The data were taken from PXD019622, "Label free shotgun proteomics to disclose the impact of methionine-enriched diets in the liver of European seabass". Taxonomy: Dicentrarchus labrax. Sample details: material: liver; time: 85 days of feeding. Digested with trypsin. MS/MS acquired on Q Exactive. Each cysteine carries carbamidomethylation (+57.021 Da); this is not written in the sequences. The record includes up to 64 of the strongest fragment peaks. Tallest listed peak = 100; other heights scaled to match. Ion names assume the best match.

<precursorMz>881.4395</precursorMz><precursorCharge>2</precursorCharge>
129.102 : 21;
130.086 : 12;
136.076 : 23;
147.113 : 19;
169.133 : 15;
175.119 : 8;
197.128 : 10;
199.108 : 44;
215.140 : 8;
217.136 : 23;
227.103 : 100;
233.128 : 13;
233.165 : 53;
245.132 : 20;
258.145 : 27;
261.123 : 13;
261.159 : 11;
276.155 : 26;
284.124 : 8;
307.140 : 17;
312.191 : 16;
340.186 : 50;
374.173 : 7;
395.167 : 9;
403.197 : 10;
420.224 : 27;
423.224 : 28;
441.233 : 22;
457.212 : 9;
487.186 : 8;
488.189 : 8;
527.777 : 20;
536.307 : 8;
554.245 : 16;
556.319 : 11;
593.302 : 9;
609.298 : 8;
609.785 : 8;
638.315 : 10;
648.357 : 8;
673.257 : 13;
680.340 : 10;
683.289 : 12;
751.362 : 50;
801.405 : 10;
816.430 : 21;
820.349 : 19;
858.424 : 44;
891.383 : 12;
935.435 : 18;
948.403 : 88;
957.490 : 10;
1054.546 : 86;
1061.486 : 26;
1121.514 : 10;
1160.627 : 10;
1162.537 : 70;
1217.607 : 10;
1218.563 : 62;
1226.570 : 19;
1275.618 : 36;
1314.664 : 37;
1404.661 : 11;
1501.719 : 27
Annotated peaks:
ion	m/z
y1-H2O	129.102
y1-NH3	130.086
Imm-Y	136.076
y1	147.113
a2	233.165
y2-H2O	258.145
b2	261.159
y2	276.155
int LPE	340.186
int GAHE	395.167
int PEIT	441.233
y4	554.245
y11^2	638.315
y5	683.289
y13^2	751.362
y6	820.349
y7	891.383
y8	948.403
y9	1061.486
y10	1162.537
y11	1275.618
y12	1404.661
y13	1501.719
Candidate peptides:
#1 FLPEITIGAHEYDEK	99%
PTMs: none
Monoisotopic mass: 1760.8621 Da
Precursor error: +1.3 ppm
Share of listed intensity explained: 44%
Backbone bonds with an ion: 12 of 14
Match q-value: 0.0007
Measured neutral mass: 1760.864 Da
Order not shown by the fragments: F1-L2, Y12-D13